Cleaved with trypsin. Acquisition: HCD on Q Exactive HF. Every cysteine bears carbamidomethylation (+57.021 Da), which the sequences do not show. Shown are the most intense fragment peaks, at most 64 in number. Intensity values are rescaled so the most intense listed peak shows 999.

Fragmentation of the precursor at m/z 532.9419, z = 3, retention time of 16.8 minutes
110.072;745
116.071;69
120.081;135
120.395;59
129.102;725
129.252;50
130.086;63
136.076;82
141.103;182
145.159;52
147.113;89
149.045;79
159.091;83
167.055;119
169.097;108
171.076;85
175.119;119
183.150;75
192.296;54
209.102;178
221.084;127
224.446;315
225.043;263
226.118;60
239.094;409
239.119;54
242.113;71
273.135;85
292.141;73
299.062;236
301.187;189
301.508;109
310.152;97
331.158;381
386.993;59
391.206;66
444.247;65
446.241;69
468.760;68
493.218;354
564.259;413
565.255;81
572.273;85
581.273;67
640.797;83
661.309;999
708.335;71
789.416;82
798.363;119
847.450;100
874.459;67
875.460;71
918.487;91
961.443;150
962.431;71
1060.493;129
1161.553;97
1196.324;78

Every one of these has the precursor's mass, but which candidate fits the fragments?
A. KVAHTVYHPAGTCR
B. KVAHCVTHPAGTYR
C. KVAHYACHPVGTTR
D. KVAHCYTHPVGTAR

A fits best. Totals of matched b and y ions: 11 for A, 3 for B, 3 for C and 3 for D.

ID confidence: 99%
Explained peaks: imm(H) = 110.072; imm(Y) = 136.076; b3-H2O(2+) = 141.103; internal PA = 169.097; y1 = 175.119; internal AH = 209.102; internal PAG = 226.118; internal AHT-H2O = 292.141; internal AHT = 310.152; y6(2+) = 331.158; b8(2+) = 468.760; y4 = 493.218; y5 = 564.259; y10-H2O(2+) = 572.273; y10(2+) = 581.273; y11-H2O(2+) = 640.797; y6 = 661.309; y7 = 798.363; b8-H2O = 918.487; y8 = 961.443; y9 = 1060.493; y10 = 1161.553